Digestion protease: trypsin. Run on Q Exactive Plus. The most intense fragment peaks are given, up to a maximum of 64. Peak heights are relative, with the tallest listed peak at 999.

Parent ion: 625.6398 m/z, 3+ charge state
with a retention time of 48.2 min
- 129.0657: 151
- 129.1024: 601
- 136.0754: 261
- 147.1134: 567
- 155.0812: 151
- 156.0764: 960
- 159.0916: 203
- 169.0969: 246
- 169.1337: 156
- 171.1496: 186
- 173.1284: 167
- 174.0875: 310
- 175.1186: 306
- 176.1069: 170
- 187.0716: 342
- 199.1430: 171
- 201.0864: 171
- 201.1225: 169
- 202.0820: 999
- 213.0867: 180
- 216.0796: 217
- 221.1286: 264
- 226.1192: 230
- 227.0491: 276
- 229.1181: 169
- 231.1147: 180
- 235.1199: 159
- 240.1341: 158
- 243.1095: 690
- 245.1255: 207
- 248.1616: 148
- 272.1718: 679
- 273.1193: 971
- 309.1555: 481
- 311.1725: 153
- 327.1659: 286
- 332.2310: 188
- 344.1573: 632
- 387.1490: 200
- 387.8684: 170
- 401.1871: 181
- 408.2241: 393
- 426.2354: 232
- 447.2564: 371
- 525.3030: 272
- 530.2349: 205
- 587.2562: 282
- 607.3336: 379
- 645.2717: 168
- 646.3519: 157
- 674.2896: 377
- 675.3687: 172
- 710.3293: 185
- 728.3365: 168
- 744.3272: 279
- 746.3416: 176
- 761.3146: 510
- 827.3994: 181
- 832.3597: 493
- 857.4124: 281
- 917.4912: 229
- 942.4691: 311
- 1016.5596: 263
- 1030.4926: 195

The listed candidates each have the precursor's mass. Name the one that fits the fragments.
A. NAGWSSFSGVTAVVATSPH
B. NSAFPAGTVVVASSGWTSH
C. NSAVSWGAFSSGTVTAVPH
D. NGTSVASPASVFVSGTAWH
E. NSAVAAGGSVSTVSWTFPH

Best fit: B

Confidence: near certain, 99%
Ion assignments: 156.0764 y1; 159.0916 W immonium; 174.0875 a2; 202.0820 b2; 226.1192 internal PAG; 243.1095 y2; 245.1255 a3; 273.1193 b3; 327.1659 internal PAGT; 344.1573 y3; 426.2354 internal PAGTV; 525.3030 internal PAGTVV; 530.2349 y4; 587.2562 y5; 674.2896 y6; 728.3365 b8-H2O; 746.3416 b8; 761.3146 y7; 827.3994 b9-H2O; 832.3597 y8; 1030.4926 y10